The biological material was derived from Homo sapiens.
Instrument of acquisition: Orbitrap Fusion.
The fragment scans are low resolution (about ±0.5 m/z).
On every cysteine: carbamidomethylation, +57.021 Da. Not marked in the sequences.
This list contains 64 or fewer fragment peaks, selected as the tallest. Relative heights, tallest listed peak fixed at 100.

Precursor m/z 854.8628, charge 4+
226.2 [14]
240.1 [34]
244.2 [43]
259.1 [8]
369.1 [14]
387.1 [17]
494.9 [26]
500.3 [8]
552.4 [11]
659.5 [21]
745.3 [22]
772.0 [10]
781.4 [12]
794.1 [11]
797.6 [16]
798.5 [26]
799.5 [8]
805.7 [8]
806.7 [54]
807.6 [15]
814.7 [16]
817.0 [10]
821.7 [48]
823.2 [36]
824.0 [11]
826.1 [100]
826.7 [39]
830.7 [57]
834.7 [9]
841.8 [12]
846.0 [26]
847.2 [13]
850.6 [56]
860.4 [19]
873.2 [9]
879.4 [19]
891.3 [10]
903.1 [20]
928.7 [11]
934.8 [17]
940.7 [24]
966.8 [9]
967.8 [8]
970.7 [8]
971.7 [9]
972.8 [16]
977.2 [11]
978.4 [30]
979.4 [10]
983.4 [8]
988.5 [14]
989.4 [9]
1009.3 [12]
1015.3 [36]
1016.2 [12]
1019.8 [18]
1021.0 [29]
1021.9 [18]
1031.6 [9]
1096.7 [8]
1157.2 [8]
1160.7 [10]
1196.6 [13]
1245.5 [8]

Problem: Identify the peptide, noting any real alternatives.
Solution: EKEIS(ph)DDEAEEEKGEKEEEDKDDEEKPK, 99%

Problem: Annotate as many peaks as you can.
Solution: precursor-98^4 = 830.7; precursor-18^4 = 850.6; b13^2 = 806.7; y2 = 244.2; b2-18 = 240.1; y25-98^3 = 978.4; y8^2 = 494.9; y6 = 745.3; y15^2 = 903.1; y7 = 860.4; b7-18 or y22^3 = 879.4; b3 = 387.1; b3-18 = 369.1; y2-18 = 226.2; y8 = 988.5; b8-17 = 1009.3; y9^2 = 552.4; y19^2 = 1160.7; y17^2 = 1031.6; y16^2 or b24-18^3 = 966.8; y8 iso1 = 989.4; b25-98^3 = 983.4; y8-18 = 970.7

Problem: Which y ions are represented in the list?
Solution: y2, y6, y7, y8, y9, y15, y17 and y19.

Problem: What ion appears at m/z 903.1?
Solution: The peak at m/z 903.1 comes from y15^2, that is, the last 15 residues (GEKEEEDKDDEEKPK), charge 2+.

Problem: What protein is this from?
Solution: Heat shock protein HSP 90-beta (HSP90AB1, P08238), residues 222 to 249.

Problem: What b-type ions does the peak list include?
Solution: b3 and b13.